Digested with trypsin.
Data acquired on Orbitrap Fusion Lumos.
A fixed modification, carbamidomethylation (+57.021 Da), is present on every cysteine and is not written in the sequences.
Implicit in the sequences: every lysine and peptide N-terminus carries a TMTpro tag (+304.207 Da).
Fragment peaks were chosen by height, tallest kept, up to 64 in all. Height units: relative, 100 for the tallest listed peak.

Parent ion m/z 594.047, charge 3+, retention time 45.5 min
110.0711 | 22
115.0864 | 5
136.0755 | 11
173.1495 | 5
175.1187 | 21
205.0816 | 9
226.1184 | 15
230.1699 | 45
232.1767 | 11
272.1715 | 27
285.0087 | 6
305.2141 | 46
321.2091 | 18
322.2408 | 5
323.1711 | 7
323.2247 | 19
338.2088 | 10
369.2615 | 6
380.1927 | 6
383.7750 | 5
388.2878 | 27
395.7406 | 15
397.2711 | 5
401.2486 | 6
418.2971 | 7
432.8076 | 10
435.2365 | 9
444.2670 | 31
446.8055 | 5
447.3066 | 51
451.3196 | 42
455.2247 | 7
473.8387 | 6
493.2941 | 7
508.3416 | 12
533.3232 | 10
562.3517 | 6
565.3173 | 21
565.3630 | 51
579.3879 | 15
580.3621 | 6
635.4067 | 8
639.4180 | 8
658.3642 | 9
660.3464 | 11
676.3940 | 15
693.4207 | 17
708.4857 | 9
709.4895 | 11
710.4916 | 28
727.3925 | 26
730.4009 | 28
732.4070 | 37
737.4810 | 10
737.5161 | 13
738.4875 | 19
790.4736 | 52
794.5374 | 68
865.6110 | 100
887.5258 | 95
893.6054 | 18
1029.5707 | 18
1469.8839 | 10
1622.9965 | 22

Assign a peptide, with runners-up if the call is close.
1. KGVPPQGGK (99%)

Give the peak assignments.
a3 (865.61), y6 (887.53), b2 (794.54), y5 (790.47), b3^2 (447.31), y3 (565.36), whole tag (305.21), y1 (451.32), y6^2 (444.27), b3 (893.61), y4 (693.42), y4-17 (676.39), internal-PQ (226.12), y5^2 (395.74), b1 (737.52), y2 (508.34), internal-PPQ (323.17), b1^2 (369.26), internal-PPQG (380.19)